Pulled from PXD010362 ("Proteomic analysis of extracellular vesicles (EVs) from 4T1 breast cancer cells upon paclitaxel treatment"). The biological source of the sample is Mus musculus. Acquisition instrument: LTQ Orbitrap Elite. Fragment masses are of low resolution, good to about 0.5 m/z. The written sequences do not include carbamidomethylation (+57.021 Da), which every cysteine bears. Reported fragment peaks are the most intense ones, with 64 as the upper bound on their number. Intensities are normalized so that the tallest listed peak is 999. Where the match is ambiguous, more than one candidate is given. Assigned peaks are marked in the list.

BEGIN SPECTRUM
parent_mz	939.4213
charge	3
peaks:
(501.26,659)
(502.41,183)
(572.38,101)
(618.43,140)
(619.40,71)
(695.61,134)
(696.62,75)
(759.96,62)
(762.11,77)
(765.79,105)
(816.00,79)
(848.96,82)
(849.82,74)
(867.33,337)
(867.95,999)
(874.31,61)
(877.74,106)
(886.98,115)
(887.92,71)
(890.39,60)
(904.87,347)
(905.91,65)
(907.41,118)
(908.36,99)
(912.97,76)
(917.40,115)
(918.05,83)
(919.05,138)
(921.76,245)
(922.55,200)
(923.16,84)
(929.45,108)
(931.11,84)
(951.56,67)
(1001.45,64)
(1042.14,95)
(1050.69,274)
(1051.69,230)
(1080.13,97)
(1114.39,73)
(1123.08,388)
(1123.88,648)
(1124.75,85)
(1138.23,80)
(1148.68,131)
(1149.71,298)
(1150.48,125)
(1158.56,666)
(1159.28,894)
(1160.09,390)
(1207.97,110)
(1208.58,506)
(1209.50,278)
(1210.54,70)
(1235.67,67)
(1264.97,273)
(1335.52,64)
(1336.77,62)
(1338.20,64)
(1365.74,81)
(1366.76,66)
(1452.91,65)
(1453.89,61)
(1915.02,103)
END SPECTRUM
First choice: not identified